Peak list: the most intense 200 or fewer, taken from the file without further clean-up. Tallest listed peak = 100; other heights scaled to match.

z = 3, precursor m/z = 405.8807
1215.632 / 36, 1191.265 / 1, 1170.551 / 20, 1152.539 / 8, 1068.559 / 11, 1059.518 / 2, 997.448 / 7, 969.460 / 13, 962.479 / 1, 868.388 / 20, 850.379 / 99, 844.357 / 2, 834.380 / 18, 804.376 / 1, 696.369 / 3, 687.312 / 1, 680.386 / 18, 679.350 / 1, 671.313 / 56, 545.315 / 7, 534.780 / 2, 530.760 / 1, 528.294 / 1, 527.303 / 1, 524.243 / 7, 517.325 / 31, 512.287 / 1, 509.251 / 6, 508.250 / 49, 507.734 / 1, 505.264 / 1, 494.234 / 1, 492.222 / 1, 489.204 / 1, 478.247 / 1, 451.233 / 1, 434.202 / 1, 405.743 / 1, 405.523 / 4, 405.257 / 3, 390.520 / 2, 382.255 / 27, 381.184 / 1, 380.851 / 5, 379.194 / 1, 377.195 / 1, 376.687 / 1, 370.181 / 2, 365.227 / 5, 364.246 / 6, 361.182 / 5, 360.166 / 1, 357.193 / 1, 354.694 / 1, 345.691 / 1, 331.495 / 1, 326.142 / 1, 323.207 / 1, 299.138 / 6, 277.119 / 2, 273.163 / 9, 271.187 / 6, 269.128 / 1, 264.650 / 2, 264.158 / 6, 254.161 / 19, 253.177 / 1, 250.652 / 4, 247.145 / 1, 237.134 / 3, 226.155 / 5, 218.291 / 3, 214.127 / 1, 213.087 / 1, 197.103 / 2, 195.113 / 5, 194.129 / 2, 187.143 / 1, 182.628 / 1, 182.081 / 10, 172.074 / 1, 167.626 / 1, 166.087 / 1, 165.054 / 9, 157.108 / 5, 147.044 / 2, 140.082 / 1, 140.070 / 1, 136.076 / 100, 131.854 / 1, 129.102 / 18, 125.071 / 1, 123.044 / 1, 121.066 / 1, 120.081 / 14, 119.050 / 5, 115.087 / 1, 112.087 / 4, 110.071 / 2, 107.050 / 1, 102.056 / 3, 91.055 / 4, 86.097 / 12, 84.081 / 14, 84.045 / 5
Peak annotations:
y1 +F	166.087
y3 +RE	451.233
y4 +G	508.250
y5 +Y	671.313
y6 +Y	834.380
y7 +K	962.479
y8 +P	1059.518
b2 +RP	254.161
b3 +K	382.255
b4 +Y	545.315
b4++	273.163
b5++ +Y	354.694
y2-H2O	277.119
y3-NH3	434.202
b2-NH3	237.134
b3-H2O	364.246
b3-NH3	365.227
b3-H2O++	182.628
b4-H2O	527.303
b4-NH3	528.294
b4-H2O++	264.158
b4-NH3++	264.650
b5-H2O++	345.691
a4	517.325
prec	1215.632
int(GR)	214.127
int(PK)	226.155
int(YGR)	377.195
imm(E-H2O)	84.045
imm(K-NH3)	84.081
imm(E)	102.056
imm(R-NH3)	112.087
imm(F)	120.081
imm(Y)	136.076
y4 13C	509.251
Best hit: RPKYYGREF
Probability correct: 99%
Mods: none
Elemental formula: C57H82N16O14
Calculated mass: 1214.6196 Da
Intensity explained: 55%
Observed mass: 1214.620 Da

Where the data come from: Sample: Homo sapiens. Conditions of this sample: extract: MHC class I immunoprecipitated peptides. Data were acquired on peptides that had not been treated with a protease. MS instrument: orbitrap.